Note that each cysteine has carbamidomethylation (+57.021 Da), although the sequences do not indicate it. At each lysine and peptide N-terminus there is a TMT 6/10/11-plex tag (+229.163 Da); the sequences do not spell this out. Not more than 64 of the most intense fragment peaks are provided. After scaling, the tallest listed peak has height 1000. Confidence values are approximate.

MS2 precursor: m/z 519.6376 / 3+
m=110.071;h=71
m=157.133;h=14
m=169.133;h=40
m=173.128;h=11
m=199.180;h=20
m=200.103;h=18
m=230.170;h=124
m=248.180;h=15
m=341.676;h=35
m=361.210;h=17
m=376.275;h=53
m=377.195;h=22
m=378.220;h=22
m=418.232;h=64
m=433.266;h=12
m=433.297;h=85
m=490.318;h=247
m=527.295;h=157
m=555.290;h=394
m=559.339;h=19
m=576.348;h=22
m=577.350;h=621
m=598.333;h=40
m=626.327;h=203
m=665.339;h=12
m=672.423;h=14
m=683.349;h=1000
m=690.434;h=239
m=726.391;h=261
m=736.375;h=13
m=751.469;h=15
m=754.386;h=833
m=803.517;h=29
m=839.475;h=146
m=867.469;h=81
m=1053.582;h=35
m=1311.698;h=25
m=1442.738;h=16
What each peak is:
imm. H 110.071
AGA internal 200.103
cleaved tag 230.170
b1 361.210
y1 376.275
b2 418.232
y2 433.297
y3 490.318
a3 527.295
b3 555.290
y4-H2O 559.339
y4 577.350
a4 598.333
b4 626.327
b5-H2O 665.339
y5-H2O 672.423
b5 683.349
y5 690.434
a6 726.391
b6-H2O 736.375
b6 754.386
y6 803.517
a7 839.475
b7 867.469
Plausible peptides: {"MGHAGAIISGGK": "99%"}
Formula: C62[13C]8H119N17[15N]2O18S | Calculated mass: 1555.8910 Da | Mass error: -0.0 ppm | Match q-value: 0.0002 | From protein: Succinate--CoA ligase [ADP-forming] subunit alpha (sucD, P66866) | Measured neutral mass: 1555.891 Da | Stretches of unproven order: none

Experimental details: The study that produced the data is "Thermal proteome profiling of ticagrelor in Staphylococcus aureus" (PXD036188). Sample species: Staphylococcus aureus. Recorded for this sample: tmt mix: ticagrelor doses and temperatures (2D thermal proteome profiling). The sample was digested using trypsin. The spectra were recorded on Q Exactive.